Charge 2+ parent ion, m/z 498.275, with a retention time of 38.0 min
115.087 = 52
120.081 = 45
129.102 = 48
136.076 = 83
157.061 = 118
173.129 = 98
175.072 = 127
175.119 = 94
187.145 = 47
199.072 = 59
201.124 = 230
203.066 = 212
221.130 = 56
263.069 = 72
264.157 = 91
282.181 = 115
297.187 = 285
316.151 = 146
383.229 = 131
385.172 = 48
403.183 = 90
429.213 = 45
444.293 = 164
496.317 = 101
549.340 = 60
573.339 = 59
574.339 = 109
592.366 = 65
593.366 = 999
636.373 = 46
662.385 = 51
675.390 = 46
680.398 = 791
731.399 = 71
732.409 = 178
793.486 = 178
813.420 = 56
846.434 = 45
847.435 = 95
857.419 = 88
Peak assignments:
282.181: y2+ +PR[Label:13C(6)15N(4)]
383.229: y3+ +T
496.317: y4+ +L
593.366: y5+ +P
297.187: y5++
680.398: y6+ +S
793.486: y7+ +I
203.066: b2+ +SD
316.151: b3+ +I
403.183: b4+ +S
662.385: y6-H2O+
385.172: b4-H2O+
175.072: a2+
173.129: int(IS-CO)
201.124: int(IS)
Call: SDISPLTPR[Label:13C(6)15N(4)]
Match confidence: very high
Not ruled out: none found
Modifications: a heavy SILAC label on R9 | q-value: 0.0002 | Taxon: Homo sapiens | Precursor neutral mass: 994.535 Da

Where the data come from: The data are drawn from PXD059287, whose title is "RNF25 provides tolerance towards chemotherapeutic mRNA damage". Material from Homo sapiens was analysed. The sample: strain: HAP1; material: cells; dose: 5 µM; time: 4 hours; extract: diGly (ubiquitin remnant) peptide enrichment. The digest was prepared with trypsin. Fragmentation: HCD; instrument: Q Exactive Plus.